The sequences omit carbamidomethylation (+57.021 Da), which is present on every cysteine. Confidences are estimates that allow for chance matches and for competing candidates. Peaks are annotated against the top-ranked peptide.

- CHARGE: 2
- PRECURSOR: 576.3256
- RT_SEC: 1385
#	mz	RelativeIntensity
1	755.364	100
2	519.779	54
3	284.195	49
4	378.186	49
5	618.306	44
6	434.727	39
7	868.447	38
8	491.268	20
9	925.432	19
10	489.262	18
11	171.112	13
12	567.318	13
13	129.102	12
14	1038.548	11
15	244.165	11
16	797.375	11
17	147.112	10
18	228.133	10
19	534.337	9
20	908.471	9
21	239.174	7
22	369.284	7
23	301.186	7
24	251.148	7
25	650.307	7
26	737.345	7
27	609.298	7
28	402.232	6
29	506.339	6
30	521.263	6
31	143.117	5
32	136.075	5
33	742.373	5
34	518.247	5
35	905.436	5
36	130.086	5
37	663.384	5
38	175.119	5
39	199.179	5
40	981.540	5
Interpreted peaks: {"y1": 147.112, "y2": 244.165, "y3": 301.186, "y4": 402.232, "y5": 489.262, "y6": 618.306, "y7": 755.364, "y7(2+)": 378.186, "y8": 868.447, "y8(2+)": 434.727, "y9(2+)": 491.268, "y10": 1038.548, "y10(2+)": 519.779, "b2": 171.112, "b3": 284.195, "b5": 534.337, "b6": 663.384, "b9": 908.471, "y1-18": 129.102, "y1-17": 130.086, "a2": 143.117, "a5": 506.339, "precursor-18(2+)": 567.318, "LH internal": 251.148}
Interpretation: LGLLHESTGPK
P(correct): 99%
Mods: none
Formula: C51H86N14O16
Precursor mass error: +1.8 ppm
Bond coverage: 10 of 10
From protein: Structural maintenance of chromosomes protein 3 (smc-3, B2FDA8)
Organism: Caenorhabditis elegans
Residues whose order the peaks leave open: none

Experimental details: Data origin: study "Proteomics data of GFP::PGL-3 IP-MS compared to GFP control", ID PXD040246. Species of origin: Caenorhabditis elegans. Experimental condition: material: embryos; treatment: heat stress (26 °C); extract: GFP-Trap immunoprecipitation. The proteins had been digested by trypsin. These are HCD spectra acquired on Orbitrap Exploris 480.